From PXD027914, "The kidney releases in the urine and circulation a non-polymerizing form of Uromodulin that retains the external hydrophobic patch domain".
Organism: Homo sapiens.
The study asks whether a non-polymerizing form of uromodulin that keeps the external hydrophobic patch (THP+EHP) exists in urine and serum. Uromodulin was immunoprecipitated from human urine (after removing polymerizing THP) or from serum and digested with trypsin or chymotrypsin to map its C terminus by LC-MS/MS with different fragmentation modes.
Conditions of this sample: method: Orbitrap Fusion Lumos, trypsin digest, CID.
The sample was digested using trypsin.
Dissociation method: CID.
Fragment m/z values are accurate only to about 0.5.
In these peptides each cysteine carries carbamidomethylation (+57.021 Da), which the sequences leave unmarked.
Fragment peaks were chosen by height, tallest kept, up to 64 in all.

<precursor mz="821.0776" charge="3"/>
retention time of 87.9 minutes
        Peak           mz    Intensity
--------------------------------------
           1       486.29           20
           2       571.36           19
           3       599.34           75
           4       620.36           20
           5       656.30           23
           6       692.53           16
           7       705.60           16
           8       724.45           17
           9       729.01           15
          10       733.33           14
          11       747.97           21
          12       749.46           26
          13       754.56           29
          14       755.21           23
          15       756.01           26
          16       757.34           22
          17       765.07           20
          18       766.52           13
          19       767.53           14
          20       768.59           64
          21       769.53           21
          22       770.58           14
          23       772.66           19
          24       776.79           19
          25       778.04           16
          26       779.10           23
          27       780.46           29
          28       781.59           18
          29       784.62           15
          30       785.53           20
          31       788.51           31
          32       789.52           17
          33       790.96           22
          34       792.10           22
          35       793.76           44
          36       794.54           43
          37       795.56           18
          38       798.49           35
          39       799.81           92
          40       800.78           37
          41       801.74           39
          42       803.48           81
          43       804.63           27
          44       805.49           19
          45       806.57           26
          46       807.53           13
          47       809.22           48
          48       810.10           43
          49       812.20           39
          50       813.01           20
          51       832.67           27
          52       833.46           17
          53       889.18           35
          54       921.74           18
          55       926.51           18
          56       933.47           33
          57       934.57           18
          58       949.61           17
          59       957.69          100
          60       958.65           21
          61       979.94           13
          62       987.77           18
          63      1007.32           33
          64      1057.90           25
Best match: EAFTVHLKPDENM(ox)IAEMQLTK - good
Modified residues: oxidation on M13 | Precursor mass error: +3.3 ppm | Backbone bonds with an ion: 9 of 20 | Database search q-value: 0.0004
Marked peaks: {"620.36": "y(5)", "749.46": "y(6)", "933.47": "y(8)", "768.59": "y(13)^2+", "832.67": "y(14)^2+", "889.18": "y(15)^2+", "957.69": "y(16)^2+", "1007.32": "y(17)^2+", "1057.90": "y(18)^2+", "798.49": "b(7)", "926.51": "b(8)", "765.07": "b(13)^2+", "921.74": "b(16)^2+", "780.46": "b(7)-18", "781.59": "b(7)-18 isotope", "934.57": "y(8) isotope"}